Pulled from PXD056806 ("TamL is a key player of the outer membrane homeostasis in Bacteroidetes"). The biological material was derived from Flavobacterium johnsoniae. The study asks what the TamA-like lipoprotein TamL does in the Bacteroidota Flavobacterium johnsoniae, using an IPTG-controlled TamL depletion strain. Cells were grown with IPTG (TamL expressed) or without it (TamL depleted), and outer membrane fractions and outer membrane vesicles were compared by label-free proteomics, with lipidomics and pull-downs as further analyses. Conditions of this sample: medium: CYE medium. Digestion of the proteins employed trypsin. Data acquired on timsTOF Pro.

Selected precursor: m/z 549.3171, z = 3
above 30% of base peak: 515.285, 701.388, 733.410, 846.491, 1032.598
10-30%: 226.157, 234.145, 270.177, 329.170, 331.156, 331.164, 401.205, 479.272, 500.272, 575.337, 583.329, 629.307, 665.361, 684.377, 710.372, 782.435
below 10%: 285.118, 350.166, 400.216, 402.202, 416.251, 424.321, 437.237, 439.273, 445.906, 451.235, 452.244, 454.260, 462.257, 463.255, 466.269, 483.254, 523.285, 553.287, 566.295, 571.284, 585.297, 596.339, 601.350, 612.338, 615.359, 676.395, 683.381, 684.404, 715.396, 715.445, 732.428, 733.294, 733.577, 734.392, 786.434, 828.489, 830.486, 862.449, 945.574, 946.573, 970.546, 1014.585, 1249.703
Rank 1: ITTGAAVSVIGTLVESK, 99%
Mods: none
Precursor error: -0.2 ppm
Matched intensity: 48%
Cleavages seen: 9 of 16
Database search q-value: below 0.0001
Observed mass: 1644.929 Da
Fragment ions:
mz,ion
234.145,y2
331.164,internal TTGA
462.257,y4
515.285,b6
575.337,y5
596.339,b7-H2O
676.395,y6
683.381,b8-H2O
701.388,b8
715.396,y7-H2O
733.410,y7
782.435,b9-H2O
828.489,y8-H2O
846.491,y8
945.574,y9
970.546,b11
1014.585,y10-H2O
1032.598,y10